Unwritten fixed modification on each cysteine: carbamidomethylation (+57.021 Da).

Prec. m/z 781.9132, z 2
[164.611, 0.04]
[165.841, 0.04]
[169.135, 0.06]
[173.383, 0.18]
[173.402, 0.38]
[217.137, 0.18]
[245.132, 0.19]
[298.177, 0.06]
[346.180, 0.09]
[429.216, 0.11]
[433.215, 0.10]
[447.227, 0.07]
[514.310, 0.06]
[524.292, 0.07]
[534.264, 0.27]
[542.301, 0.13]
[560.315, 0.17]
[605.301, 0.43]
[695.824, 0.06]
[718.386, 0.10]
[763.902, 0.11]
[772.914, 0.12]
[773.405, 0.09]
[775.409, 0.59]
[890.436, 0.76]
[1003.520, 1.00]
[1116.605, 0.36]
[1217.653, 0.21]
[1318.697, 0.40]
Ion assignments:
m/z 433.215: y4
m/z 534.264: y5
m/z 605.301: y6
m/z 718.386: y7
m/z 775.409: y8
m/z 890.436: y9
m/z 1003.520: y10
m/z 1116.605: y11
m/z 1318.697: y13
m/z 245.132: b2
m/z 346.180: b3
m/z 447.227: b4
m/z 560.315: b5
m/z 1217.653: b12
m/z 429.216: b4-H2O
m/z 542.301: b5-H2O
m/z 217.137: a2
m/z 772.914: precursor-H2O^2+
m/z 773.405: precursor-NH3^2+
Best hit: IMTTLLN[Deamidated]GLATSNGR [99%]
Modified residues: deamidation on N7
Calculated monoisotopic mass: 1561.8134 Da
Mass error: -1.0 ppm
Bonds covered: 11 of 14
Protein: Beta-ketoadipyl-CoA thiolase (pcaF2, A0A0D8FSY7)
Protein's organism: Ferrimicrobium acidiphilum
Order taken from the database: I1-M2, N13-R15

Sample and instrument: The sample derives from Ferrimicrobium acidiphilum DSM 19497. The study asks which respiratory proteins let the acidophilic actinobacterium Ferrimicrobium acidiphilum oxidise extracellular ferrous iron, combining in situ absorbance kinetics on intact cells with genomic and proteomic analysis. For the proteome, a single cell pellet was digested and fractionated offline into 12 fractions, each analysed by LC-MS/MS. Sample details: run type: fraction series; strain: DSM 19497; material: cells; fraction: basic reverse phase fraction 04. The peptides come from proteins digested with trypsin. Data were collected with HCD fragmentation on Orbitrap Fusion.